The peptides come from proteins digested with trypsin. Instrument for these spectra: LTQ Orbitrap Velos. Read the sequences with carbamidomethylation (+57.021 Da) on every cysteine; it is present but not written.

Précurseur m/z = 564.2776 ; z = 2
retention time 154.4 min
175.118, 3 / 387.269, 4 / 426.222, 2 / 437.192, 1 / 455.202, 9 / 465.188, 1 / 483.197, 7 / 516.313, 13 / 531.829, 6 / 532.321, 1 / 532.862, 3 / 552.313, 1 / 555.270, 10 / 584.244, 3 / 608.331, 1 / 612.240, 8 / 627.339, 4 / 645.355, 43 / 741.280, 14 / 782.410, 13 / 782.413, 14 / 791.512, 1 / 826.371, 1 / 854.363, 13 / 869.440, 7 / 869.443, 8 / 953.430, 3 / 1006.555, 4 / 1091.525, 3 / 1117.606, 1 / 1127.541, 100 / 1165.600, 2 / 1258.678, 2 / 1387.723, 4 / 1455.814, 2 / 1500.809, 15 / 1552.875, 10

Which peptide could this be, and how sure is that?
* (-17.03)-QFSHEELVR (confident, 99%)

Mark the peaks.
1127.54	p+
645.36	y5+
741.28	b6+
782.41	y6+
854.36	b7+
516.31	y4+
555.27	p-H2O++
455.20	a4+
612.24	b5+
869.44	y7+
483.20	b4+
627.34	y5-H2O+
387.27	y3+
953.43	b8+
584.24	a5+
175.12	y1+
426.22	y7-H2O++
826.37	a7+
465.19	b4-H2O+